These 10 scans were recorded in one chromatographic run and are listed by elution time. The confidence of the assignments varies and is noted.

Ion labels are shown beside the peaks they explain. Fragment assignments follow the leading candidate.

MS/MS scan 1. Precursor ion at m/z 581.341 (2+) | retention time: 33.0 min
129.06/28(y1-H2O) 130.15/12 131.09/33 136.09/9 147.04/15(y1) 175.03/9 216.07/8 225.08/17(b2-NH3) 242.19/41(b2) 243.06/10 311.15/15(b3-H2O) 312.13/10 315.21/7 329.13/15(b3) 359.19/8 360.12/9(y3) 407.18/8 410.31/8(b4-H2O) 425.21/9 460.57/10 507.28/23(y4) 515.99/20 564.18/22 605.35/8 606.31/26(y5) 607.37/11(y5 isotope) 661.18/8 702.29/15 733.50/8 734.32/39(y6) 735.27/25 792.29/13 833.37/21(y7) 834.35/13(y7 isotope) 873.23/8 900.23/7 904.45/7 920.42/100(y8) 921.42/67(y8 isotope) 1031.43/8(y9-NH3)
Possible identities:
1. LQSVQVFGRK, probability 99%
Mods: none; Matched intensity: 63%; Backbone bonds with an ion: 7 of 9; Precursor neutral mass: 1160.667 Da; Peptide ends: one end was not made by the enzyme

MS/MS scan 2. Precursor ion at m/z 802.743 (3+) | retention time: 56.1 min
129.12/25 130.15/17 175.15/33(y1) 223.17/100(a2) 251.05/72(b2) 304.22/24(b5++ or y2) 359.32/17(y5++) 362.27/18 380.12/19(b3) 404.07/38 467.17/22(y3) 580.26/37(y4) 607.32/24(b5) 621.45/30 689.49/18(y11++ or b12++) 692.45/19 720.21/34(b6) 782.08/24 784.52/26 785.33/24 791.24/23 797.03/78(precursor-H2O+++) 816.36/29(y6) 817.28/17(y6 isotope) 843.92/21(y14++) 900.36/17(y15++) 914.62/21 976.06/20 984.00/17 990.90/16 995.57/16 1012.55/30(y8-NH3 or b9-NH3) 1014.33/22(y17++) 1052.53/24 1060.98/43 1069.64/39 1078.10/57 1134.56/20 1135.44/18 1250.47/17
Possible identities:
1. HIEVQILGDKYGNVVHLYER with an aluminium ion in place of three protons (+23.958 Da); the site is not settled, probability 90%
Precursor neutral mass: 2405.207 Da

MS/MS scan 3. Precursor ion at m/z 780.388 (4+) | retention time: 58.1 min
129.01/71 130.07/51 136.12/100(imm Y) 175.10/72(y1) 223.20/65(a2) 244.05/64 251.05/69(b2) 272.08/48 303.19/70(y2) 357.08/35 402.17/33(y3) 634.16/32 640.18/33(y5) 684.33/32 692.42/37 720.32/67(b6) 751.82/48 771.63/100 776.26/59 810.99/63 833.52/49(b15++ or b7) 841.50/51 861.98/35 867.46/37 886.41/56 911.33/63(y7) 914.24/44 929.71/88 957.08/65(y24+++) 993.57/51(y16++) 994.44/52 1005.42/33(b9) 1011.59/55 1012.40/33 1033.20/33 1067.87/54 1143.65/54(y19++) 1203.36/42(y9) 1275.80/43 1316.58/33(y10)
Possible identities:
1. HIEVQILGDKYGNVVHLYERDC(triox)SVQR, probability 85%
Mods: trioxidation on C22; Matched intensity: 42%; Backbone bonds with an ion: 12 of 25; Species: Xenopus laevis; Precursor neutral mass: 3117.523 Da

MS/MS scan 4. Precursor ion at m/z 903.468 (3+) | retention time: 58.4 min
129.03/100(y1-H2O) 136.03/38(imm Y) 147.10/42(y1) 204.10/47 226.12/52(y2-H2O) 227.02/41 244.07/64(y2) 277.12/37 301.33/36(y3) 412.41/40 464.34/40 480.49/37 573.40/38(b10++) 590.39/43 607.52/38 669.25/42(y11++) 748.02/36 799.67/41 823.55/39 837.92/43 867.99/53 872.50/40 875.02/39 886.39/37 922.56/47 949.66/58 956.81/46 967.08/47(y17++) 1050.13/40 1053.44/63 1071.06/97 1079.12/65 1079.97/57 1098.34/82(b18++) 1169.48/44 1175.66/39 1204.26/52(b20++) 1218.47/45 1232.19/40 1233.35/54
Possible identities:
1. LRDFQDGQGQLIYYERPDLVGPK isolated at M+1, probability 90%
Mods: none; Matched intensity: 31%; Backbone bonds with an ion: 7 of 22; Species: Xenopus laevis; Precursor neutral mass: 2707.382 Da (M+1 peak)

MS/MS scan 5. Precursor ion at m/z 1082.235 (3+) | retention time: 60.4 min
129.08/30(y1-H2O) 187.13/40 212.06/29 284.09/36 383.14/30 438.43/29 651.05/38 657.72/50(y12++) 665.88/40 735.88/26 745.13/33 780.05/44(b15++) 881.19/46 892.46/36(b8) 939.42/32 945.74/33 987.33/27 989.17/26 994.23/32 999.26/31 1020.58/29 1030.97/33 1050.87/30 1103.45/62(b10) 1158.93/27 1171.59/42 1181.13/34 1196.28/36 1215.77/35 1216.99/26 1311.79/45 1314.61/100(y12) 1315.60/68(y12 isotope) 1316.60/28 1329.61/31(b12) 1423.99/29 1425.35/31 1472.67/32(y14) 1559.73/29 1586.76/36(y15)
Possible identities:
1. KPTPIQLNPNPEGTAVNGTPTAETNLEALQK isolated at M+1, probability 90%
Mods: none; Matched intensity: 33%; Backbone bonds with an ion: 7 of 30; Precursor neutral mass: 3243.683 Da (M+1 peak)

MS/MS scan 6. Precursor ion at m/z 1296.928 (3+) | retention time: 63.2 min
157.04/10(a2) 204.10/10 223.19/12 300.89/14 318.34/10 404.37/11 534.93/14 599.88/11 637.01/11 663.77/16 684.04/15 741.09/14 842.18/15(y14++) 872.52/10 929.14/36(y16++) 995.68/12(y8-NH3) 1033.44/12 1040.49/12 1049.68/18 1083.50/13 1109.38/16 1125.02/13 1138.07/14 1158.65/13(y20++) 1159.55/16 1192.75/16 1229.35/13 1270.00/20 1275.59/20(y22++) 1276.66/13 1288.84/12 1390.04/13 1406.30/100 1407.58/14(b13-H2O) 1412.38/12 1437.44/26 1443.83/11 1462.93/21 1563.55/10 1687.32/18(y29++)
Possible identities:
1. IADSQDDSMDPYSFSEQDSSLNENLSQSLRPQRK isolated at M+1, probability 60%
Precursor neutral mass: 3887.762 Da (M+1 peak)

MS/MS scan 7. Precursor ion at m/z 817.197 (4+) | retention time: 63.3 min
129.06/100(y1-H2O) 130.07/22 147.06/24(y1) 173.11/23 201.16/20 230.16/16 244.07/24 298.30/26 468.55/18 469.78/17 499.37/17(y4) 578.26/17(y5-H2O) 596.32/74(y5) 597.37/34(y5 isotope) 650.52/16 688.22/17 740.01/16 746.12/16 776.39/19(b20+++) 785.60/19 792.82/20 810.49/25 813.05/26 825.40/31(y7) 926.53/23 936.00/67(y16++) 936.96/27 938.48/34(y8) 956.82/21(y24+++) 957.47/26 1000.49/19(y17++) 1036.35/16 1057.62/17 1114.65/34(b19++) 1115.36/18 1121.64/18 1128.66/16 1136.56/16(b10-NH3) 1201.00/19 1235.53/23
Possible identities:
1. IGILHENFQTLKPEDTFEDVITKPPVRK isolated at M+1, probability 90%
Mods: none; Matched intensity: 49%; Backbone bonds with an ion: 9 of 27; Species: Xenopus laevis; Precursor neutral mass: 3264.759 Da (M+1 peak)

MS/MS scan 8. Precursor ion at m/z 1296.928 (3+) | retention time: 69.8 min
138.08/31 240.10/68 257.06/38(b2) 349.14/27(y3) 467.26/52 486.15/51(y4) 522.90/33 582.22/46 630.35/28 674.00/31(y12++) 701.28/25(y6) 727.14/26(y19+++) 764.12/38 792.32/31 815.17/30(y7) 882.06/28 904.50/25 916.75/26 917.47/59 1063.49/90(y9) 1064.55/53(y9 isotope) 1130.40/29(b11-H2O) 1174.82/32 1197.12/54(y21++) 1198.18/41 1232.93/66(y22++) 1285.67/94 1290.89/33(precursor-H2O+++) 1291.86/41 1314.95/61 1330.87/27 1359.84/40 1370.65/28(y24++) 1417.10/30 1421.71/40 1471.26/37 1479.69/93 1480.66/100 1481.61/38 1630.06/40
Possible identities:
1. QQSGTETDTVTFEASQQQQNFGEALVFTNSQHSSR isolated at M+1, probability 75%
Precursor neutral mass: 3887.762 Da (M+1 peak)

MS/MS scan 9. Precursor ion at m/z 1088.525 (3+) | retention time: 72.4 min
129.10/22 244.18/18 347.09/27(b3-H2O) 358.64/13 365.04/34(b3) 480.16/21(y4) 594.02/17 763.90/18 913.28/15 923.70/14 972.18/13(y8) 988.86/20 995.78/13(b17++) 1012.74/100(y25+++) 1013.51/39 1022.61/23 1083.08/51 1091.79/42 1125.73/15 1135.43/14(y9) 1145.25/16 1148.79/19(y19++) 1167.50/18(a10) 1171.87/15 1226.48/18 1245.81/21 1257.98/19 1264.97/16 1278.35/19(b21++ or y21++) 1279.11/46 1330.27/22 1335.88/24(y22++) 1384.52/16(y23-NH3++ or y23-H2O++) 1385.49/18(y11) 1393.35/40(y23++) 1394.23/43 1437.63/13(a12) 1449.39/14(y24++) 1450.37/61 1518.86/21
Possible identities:
1. NIHLDNPYDINRAPDELHYTYLDTFGR isolated at M+1, probability 85%
Mods: none; Matched intensity: 40%; Backbone bonds with an ion: 10 of 26; Species: Xenopus laevis; Precursor neutral mass: 3262.553 Da (M+1 peak)

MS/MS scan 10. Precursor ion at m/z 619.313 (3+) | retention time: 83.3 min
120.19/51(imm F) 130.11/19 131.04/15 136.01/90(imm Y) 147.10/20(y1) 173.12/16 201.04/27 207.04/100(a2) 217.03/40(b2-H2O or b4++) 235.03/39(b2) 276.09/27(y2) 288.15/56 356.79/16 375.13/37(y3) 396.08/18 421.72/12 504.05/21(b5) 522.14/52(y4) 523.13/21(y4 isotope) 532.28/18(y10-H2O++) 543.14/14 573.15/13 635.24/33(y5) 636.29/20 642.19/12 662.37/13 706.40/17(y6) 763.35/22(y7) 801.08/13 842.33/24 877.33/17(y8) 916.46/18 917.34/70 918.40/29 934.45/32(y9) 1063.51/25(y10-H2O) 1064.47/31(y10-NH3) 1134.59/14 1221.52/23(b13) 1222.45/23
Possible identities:
1. AYS(-h2o)EALSAFGNGALFVEK, probability 45%
2. AYSE(-h2o)ALSAFGNGALFVEK, probability 30%
3. AYSEALS(-h2o)AFGNGALFVEK, probability 5%
Precursor neutral mass: 1854.917 Da

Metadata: Derived from Xenopus laevis. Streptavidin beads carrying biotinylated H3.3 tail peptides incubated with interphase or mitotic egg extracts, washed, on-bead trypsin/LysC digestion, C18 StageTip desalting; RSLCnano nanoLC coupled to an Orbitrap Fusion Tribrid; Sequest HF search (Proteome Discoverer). Experimental condition: material: egg extract; extract: biotinylated H3.3 N-terminal tail peptide pull-down, streptavidin beads. Digestion enzyme: trypsin. Fragmented by HCD. Low-resolution MS/MS; allow 0.5 m/z on fragment masses.